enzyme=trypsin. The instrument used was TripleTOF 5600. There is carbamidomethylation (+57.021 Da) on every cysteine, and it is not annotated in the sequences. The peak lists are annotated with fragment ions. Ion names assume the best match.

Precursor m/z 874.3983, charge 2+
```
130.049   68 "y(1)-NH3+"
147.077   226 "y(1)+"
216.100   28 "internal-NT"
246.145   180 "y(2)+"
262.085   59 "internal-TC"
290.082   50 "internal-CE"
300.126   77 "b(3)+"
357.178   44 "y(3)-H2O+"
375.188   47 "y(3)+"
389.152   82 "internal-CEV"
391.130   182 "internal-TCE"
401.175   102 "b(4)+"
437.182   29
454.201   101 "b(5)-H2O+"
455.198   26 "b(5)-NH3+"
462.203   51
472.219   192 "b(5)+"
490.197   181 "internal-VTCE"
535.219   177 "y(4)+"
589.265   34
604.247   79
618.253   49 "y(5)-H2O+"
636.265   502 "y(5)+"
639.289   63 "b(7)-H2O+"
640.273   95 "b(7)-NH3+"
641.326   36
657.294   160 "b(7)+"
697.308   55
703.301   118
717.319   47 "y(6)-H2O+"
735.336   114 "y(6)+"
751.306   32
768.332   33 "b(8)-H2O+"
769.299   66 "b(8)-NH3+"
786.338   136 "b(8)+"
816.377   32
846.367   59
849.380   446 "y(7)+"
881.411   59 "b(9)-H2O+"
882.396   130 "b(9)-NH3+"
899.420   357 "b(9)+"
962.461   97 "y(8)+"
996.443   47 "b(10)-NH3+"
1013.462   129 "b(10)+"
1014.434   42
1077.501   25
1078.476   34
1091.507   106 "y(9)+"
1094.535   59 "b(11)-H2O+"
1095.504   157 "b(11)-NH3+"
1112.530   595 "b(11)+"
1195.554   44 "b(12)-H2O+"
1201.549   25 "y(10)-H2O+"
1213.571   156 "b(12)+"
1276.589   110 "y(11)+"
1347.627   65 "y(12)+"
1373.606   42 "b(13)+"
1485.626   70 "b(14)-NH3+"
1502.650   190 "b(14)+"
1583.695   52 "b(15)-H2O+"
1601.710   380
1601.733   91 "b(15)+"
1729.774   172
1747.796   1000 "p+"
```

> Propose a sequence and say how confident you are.
GQNTAGQEINVTCEVQ (prob. 0.99)

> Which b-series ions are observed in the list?
b3, b4, b5, b7, b8, b9, b10, b11, b12, b13, b14 and b15.

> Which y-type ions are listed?
y1, y2, y3, y4, y5, y6, y7, y8, y9, y11 and y12.

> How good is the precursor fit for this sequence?
A theoretical m/z of 874.3994 puts the error at -1.3 ppm.